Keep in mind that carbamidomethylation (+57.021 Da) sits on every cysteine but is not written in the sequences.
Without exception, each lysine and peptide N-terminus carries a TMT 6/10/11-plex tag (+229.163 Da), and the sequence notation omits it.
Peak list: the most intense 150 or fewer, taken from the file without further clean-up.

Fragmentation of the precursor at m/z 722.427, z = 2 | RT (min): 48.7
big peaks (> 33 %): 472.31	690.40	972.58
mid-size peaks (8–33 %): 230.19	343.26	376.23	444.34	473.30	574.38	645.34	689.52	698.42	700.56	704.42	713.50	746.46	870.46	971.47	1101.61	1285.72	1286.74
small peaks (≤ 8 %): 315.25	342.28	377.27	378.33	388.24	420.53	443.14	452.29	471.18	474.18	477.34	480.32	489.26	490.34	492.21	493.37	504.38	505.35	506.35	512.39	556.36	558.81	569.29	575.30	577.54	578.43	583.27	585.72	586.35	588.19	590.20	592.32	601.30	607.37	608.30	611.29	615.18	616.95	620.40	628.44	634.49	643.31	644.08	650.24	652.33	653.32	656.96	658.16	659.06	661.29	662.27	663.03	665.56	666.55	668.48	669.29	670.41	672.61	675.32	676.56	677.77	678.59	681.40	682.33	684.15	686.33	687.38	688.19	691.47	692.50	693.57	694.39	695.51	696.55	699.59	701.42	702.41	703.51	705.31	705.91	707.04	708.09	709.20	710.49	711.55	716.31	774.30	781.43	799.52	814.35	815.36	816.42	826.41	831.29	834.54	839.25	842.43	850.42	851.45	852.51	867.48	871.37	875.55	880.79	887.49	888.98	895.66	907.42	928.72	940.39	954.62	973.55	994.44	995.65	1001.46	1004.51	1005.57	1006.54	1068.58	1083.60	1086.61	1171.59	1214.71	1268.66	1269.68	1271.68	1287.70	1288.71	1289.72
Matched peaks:
m/z 376.23: y1
m/z 574.38: y3
m/z 645.34: y4
m/z 746.46: y5
m/z 972.58: y7
m/z 1101.61: y8
m/z 343.26: b1
m/z 472.31: b2
m/z 698.42: b4
m/z 799.52: b5
m/z 870.46: b6
m/z 1068.58: b8
m/z 954.62: y7-H2O
m/z 1083.60: y8-H2O
m/z 681.40: b4-NH3
m/z 852.51: b6-H2O
m/z 315.25: a1
m/z 444.34: a2
m/z 670.41: a4
m/z 713.50: parent-H2O²⁺
m/z 377.27: y1 isotope
m/z 473.30: b2 isotope
m/z 575.30: y3 isotope
m/z 682.33: b4-NH3 isotope
m/z 699.59: b4 isotope
m/z 871.37: b6 isotope
m/z 973.55: y7 isotope
Peptide: LEPETAPTK
Assignment confidence: 99%
Modifications: only the fixed ones
Calculated monoisotopic mass: 1442.8386 Da
Protein: Protein PRR14L (PRR14L, Q5THK1)
Taxon: Homo sapiens
Measured neutral mass: 1442.839 Da
Residues the ladder does not order: P3-E4, P7-T8

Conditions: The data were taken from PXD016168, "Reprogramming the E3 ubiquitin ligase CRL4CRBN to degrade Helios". The sample was sourced from Homo sapiens. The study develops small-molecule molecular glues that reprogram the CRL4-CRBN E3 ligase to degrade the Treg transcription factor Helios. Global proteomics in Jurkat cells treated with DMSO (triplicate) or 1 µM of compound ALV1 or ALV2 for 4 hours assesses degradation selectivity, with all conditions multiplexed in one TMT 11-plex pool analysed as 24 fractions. Recorded for this sample: run type: fraction series; strain: Jurkat; material: cells; health: T-cell acute lymphoblastic leukemia cell line; time: 4 hours; tmt channels: vehicle (DMSO) x3, ALV1 1 µM, ALV2 1 µM; fraction: 7. Digestion enzyme: trypsin. The fragmentation method was CID, and the measurements were made on Orbitrap Fusion Lumos. Fragment tolerance: 0.5 m/z.